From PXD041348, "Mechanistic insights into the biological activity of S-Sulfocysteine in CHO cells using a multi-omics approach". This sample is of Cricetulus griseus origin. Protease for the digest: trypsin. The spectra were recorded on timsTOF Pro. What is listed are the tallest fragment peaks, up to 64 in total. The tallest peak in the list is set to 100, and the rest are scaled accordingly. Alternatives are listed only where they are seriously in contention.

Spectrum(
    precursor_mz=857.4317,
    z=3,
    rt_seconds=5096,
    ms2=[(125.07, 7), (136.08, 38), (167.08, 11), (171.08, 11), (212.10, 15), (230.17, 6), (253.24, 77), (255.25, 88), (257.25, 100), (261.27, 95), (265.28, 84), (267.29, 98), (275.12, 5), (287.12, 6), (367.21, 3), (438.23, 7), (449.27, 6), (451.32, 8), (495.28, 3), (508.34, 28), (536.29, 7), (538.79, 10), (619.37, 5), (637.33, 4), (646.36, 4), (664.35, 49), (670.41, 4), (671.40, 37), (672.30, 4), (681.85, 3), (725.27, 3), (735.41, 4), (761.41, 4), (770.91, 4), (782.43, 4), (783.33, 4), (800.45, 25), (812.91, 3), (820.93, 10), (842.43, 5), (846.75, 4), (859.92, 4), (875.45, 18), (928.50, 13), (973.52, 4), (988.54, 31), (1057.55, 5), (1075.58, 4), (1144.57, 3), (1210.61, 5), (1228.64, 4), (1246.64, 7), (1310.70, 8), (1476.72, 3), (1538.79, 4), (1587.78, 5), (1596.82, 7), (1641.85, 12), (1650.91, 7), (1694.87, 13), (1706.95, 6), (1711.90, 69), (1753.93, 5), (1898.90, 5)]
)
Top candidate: [TMTpro]-GSSQPNLSTSYSEQEYGK[TMTpro] - confident
Elemental formula: C98[13C]14H174N24[15N]4O40
Error: -2.4 ppm
Bond coverage: 14 of 17
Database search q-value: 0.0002
Observed mass: 2569.273 Da
Fragment ions:
664.35: b4
136.08: Imm-Y
671.40: y3
988.54: b7
508.34: y2
800.45: y4
875.45: b6
928.50: y5
451.32: y1
1246.64: b10-NH3
536.29: b3
449.27: b2
1057.55: y6
761.41: b5
1075.58: b8
782.43: y4-H2O
1144.57: y7